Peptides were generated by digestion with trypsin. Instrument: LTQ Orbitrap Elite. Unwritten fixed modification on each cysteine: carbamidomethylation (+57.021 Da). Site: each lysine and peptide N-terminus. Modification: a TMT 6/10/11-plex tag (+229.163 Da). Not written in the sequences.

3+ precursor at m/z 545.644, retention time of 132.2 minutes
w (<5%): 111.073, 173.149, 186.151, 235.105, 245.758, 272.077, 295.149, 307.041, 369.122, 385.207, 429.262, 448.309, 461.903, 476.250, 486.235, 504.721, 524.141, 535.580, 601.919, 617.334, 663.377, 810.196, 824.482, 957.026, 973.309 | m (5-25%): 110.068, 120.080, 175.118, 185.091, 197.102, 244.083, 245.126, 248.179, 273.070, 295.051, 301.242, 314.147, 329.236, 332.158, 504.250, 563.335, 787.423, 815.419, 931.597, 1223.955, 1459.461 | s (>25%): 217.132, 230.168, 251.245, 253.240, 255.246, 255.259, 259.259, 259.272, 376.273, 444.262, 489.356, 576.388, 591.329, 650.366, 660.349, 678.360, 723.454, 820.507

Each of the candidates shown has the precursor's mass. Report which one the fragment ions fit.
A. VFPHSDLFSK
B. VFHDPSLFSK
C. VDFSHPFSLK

Result: C, VDFSHPFSLK.

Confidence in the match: 99%
Labelled peaks: 120.080 is Imm-F, 217.132 is internal PF-CO, 230.168 is whole tag, 235.105 is internal FS, 245.126 is internal PF, 301.242 is a1, 314.147 is internal PFS-H2O, 329.236 is b1, 332.158 is internal PFS, 376.273 is y1, 444.262 is b2, 489.356 is y2, 563.335 is a3, 576.388 is y3, 591.329 is b3, 650.366 is a4, 660.349 is b4-H2O, 678.360 is b4, 723.454 is y4, 787.423 is a5, 815.419 is b5, 820.507 is y5